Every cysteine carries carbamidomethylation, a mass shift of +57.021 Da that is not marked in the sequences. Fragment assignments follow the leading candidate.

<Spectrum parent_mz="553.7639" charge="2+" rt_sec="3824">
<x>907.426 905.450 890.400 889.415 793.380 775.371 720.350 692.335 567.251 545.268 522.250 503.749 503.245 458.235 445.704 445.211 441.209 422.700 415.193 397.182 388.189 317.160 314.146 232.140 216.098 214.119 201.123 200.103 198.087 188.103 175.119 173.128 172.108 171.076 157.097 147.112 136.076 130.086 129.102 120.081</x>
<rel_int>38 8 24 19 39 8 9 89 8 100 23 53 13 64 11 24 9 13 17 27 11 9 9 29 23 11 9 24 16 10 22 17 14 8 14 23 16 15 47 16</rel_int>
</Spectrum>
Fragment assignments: 175.12 is y1 +R, 232.14 is y2 +G, 458.24 is y4 +PE, 545.27 is y5 +S, 692.34 is y6 +F, 793.38 is y7 +T, 907.43 is y8 +N, 503.75 is y9 2+ +V, 200.10 is b2 +[+43.0058]-GV, 314.15 is b3 +N, 415.19 is b4 +T, 441.21 is y4-NH3, 775.37 is y7-H2O, 388.19 is y7-H2O 2+, 889.42 is y8-H2O, 890.40 is y8-NH3, 445.21 is y8-H2O 2+, 445.70 is y8-NH3 2+, 397.18 is b4-H2O, 172.11 is a2, 188.10 is internal-NT-CO, 198.09 is internal-NT-H2O, 214.12 is internal-VN, 216.10 is internal-NT, 120.08 is immonium F
First choice: [+43.0058]-GVNTFSPEGR
Match probability: 85%
Chemical formula: C46H71N15O17
Precursor mass error: -1.8 ppm
Bonds covered: 8 of 9
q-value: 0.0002
Organism: Homo sapiens
Observed mass: 1105.513 Da

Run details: Species of origin: Homo sapiens. Sample details: strain: LX-2; material: hepatic stellate cells (live-cell labeling); comparison: 10 µM DP-PT probe versus no-probe control. The protein sample was treated with trypsin for digestion. Instrument = Q Exactive; fragmentation = HCD.